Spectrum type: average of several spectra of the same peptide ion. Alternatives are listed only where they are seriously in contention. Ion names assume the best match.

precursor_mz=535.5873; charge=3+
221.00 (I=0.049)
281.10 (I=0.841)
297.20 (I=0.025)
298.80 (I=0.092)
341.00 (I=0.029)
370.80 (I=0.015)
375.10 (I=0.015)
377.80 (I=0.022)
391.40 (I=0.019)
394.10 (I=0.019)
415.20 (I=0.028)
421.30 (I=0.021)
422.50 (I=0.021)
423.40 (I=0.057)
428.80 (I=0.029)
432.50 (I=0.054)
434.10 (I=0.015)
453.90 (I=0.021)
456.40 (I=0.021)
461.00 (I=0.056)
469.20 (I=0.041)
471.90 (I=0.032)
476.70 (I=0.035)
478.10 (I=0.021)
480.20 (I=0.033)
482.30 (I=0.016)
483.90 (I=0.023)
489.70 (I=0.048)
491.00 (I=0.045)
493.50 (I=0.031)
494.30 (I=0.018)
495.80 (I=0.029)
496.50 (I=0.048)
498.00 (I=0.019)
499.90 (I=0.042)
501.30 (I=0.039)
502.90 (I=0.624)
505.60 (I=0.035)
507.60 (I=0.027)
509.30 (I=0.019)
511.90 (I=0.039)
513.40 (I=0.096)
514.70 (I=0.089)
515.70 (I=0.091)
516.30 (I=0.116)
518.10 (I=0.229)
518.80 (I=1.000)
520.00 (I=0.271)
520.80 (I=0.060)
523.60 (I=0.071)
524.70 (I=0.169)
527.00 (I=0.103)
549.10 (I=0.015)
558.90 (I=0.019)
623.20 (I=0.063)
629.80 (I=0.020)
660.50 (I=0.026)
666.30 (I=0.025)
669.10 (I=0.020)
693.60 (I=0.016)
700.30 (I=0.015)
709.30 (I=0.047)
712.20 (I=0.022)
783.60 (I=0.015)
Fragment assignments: 281.10 = b6 2+, 423.40 = y7 2+, 514.70 = y9-H2O 2+ or y9-NH3 2+
Sequences that fit:
  NASETGSIYSSM(+15.99)TLK (90%)
PTMs: oxidation on M12
Share of listed intensity explained: 19%
Backbone bonds with an ion: 2 of 14
Source protein: Cryptic outer membrane porin BglH (bglH, P26218)
Location: 99-113
Protein's organism: Escherichia coli

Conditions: The sample analysed here came from Escherichia coli. Fragmentation technique: CID. The fragment scans are low resolution (about ±0.5 m/z).